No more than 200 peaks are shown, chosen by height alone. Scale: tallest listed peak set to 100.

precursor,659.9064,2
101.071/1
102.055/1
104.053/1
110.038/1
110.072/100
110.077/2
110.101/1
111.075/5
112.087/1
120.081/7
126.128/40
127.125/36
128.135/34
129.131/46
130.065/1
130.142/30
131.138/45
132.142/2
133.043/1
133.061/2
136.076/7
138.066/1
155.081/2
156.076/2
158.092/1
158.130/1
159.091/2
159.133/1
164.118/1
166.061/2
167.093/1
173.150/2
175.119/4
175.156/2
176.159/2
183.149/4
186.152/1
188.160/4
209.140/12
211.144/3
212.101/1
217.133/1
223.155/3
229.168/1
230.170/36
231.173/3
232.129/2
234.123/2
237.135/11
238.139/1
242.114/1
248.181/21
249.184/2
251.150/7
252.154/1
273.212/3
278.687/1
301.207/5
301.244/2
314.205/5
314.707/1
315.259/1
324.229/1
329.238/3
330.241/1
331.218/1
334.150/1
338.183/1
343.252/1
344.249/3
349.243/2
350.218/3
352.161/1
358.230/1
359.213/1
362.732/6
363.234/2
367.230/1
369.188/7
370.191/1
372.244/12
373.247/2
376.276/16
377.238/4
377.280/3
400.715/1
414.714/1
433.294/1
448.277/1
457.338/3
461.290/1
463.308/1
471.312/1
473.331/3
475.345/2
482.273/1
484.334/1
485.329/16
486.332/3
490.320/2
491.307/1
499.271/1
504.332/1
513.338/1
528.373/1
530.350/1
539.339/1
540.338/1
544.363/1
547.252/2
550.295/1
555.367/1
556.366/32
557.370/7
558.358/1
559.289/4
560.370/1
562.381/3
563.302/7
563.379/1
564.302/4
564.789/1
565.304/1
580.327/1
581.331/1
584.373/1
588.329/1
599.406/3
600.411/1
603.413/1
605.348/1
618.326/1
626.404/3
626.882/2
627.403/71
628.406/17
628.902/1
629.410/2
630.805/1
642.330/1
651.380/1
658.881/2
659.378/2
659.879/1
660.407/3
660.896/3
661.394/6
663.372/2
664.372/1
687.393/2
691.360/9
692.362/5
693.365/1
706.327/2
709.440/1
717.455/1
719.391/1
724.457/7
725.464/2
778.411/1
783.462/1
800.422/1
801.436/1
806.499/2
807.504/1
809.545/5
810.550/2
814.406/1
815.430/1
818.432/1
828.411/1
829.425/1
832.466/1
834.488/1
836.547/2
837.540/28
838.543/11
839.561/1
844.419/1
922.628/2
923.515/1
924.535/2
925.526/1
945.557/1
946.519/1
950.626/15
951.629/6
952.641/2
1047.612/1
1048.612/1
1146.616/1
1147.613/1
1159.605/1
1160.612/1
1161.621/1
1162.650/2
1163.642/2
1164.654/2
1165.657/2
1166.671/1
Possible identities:
1) [TMT6plex]-AAIAAPILHVN, 99%
Elemental formula: C58[13C]4H104N15[15N]O15
Theoretical neutral mass: 1317.7972 Da
Error: +0.8 ppm
Explained intensity: 71%
Protein match: Glutathione hydrolase 5 proenzyme (GGT5, P36269)
Species: Homo sapiens
Neutral mass: 1317.798 Da
Termini: one end was not made by the enzyme
Order not shown by the fragments: none
Ions assigned: [(110.07, "Imm-H"), (111.08, "Imm-H isotope"), (126.13, "tag reporter"), (127.13, "tag reporter"), (128.14, "tag reporter"), (129.13, "tag reporter"), (130.14, "tag reporter"), (131.14, "tag reporter"), (132.14, "tag reporter isotope"), (133.06, "y1"), (183.15, "internal PI-CO"), (209.14, "internal HV-CO"), (211.14, "internal PI"), (223.16, "internal LH-CO"), (230.17, "tag ion"), (231.17, "tag ion isotope"), (232.13, "y2"), (237.14, "internal HV"), (238.14, "internal HV isotope"), (251.15, "internal LH"), (252.15, "internal LH isotope"), (273.21, "a1"), (301.21, "b1"), (324.23, "internal PIL"), (344.25, "a2"), (350.22, "internal LHV"), (352.16, "y3-NH3"), (369.19, "y3"), (370.19, "y3 isotope"), (372.24, "b2"), (373.25, "b2 isotope"), (457.34, "a3"), (461.29, "internal PILH"), (482.27, "y4"), (485.33, "b3"), (486.33, "b3 isotope"), (528.37, "a4"), (556.37, "b4"), (557.37, "b4 isotope"), (599.41, "a5"), (600.41, "a5 isotope"), (627.40, "b5"), (628.41, "b5 isotope"), (629.41, "b5 2nd isotope"), (724.46, "b6"), (725.46, "b6 isotope"), (809.55, "a7"), (810.55, "a7 isotope"), (834.49, "y8"), (837.54, "b7"), (838.54, "b7 isotope"), (922.63, "a8"), (950.63, "b8"), (951.63, "b8 isotope"), (952.64, "b8 2nd isotope")]

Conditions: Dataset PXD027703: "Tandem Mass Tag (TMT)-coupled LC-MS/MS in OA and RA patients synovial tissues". This one is from Homo sapiens. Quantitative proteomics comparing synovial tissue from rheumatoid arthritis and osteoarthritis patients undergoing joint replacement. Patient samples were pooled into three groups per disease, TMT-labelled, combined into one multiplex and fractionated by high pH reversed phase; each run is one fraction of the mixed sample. Conditions of this sample: run type: fraction series; material: synovial tissue; mixed groups: rheumatoid arthritis pools and osteoarthritis pools; extract: high pH reversed-phase peptide fraction. The proteins were cleaved with trypsin. These are HCD spectra acquired on Q Exactive.